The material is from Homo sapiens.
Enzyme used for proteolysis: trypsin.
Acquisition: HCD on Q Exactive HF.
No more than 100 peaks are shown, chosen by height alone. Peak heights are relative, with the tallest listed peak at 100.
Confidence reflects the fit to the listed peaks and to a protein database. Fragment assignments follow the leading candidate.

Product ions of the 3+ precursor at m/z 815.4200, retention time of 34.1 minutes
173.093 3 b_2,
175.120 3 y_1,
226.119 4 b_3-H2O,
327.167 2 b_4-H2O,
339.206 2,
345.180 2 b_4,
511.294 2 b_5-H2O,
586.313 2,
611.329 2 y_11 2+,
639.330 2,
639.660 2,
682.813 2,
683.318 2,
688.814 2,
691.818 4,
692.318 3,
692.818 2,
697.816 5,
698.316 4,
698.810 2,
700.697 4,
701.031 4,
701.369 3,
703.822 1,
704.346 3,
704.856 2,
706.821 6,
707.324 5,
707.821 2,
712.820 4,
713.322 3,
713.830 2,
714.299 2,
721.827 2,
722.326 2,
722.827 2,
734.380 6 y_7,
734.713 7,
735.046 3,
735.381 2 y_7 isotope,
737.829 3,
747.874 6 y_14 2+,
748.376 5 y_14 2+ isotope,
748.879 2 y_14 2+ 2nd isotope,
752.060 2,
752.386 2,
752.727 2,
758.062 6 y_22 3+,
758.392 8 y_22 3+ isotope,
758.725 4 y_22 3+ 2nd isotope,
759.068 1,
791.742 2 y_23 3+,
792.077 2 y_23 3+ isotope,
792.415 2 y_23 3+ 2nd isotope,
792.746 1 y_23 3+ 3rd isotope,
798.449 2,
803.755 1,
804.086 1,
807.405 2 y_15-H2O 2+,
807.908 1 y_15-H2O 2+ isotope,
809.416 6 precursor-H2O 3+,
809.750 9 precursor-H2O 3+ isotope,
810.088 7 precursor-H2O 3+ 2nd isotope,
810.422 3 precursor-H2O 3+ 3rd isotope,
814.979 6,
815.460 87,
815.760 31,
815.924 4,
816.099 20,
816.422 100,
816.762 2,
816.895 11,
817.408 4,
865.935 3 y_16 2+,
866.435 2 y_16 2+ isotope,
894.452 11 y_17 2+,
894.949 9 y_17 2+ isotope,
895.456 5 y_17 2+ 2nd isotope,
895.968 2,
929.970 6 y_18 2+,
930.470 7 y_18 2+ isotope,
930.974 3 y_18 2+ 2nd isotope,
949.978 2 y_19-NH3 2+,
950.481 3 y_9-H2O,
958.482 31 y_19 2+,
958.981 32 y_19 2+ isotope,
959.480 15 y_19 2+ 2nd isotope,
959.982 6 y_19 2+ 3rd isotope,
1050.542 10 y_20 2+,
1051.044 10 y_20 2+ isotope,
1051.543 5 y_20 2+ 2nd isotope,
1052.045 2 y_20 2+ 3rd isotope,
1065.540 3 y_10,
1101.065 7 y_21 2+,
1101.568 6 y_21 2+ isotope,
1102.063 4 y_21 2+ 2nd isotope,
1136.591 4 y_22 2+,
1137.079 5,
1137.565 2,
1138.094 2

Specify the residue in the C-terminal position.
Residue: arginine (R).

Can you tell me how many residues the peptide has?
Residue count: 24.

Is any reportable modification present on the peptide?
Yes, it bears propionylation on K5.

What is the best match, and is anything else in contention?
{"ATATK[Propionyl]GAGVHSGERPPHSLSSNAR": "90%"}